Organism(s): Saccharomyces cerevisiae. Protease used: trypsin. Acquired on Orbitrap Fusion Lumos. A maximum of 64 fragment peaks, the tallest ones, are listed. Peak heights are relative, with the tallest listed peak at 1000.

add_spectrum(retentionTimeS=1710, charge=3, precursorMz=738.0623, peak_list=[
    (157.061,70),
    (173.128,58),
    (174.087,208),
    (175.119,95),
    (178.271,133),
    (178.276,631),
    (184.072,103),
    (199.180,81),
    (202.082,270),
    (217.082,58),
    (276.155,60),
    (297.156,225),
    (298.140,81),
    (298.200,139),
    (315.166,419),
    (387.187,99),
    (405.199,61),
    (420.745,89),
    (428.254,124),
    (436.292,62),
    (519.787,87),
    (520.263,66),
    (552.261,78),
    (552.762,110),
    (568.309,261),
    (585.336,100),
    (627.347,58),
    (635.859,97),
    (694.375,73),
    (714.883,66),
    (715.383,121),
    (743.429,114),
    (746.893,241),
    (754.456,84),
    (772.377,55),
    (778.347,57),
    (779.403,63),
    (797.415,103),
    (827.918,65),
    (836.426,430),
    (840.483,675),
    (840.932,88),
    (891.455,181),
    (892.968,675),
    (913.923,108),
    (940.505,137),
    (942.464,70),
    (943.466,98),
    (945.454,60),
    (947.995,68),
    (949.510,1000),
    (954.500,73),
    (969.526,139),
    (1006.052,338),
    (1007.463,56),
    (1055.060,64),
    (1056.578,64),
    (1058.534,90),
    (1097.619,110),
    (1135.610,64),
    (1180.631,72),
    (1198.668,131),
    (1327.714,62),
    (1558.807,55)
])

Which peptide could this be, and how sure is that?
{"NSILLNETETKEPPLKEEK": "very strong"}

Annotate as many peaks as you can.
- y16++, 949.510
- y7, 840.483
- y15++, 892.968
- y14++, 836.426
- b3, 315.166
- y17++, 1006.052
- b2, 202.082
- b3-H2O, 297.156
- a2, 174.087
- y8, 969.526
- y16-H2O++, 940.505
- y10, 1198.668
- b4, 428.254
- y6, 743.429
- y9, 1097.619
- b2-H2O, 184.072
- y3-H2O, 387.187
- y7++, 420.745
- b3-NH3, 298.140
- int PPLKEE, 694.375
- y12++, 714.883
- y14-NH3++, 827.918
- y13++, 779.403
- int PPLK, 436.292
- y11, 1327.714
- y3, 405.199
- y2, 276.155

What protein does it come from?
DDK kinase regulatory subunit DBF4 (DBF4, P32325), residues 417 to 435.